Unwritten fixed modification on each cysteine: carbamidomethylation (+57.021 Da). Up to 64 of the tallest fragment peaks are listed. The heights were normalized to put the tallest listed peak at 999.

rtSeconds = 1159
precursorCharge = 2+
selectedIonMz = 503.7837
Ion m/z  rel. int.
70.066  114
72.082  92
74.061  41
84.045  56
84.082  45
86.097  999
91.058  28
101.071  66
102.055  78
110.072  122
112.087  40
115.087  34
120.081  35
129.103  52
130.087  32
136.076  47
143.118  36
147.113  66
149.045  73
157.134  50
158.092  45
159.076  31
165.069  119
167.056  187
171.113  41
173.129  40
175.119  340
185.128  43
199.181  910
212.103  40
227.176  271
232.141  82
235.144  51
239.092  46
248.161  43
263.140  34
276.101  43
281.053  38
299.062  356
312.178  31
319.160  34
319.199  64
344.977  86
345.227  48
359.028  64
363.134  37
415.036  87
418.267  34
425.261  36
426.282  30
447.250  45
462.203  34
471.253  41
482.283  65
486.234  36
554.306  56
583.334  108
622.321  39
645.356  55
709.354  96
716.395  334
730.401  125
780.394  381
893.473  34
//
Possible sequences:
#1 IIASGM(+15.99)VATK | 99%
Modified residues: oxidation on M6
Theoretical neutral mass: 1005.5529 Da
Error: -0.0 ppm
Bonds covered: 8 of 9
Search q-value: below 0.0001
Source protein: Formyl-CoA transferase (FRAAL0382, Q0RTP0)
Residues: 62-71
Protein's organism: Frankia alni
Peak labels:
mz,ion
72.082,V immonium
74.061,T immonium
84.082,K-NH3 immonium
86.097,L/I immonium
129.103,y1-H2O
130.087,y1-NH3
143.118,internal VA-CO
147.113,y1
157.134,internal IA-CO
159.076,internal AS
171.113,internal VA
185.128,internal IA
199.181,a2
227.176,b2
248.161,y2
319.199,y3
363.134,internal ASGM(+15.99)
418.267,y4
622.321,y6
645.356,y7-CH4SO
709.354,y7
716.395,y8-CH4SO
780.394,y8
893.473,y9

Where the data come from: Sample origin: Frankia alni ACN14a. Digested with trypsin. Instrument of acquisition: Q Exactive.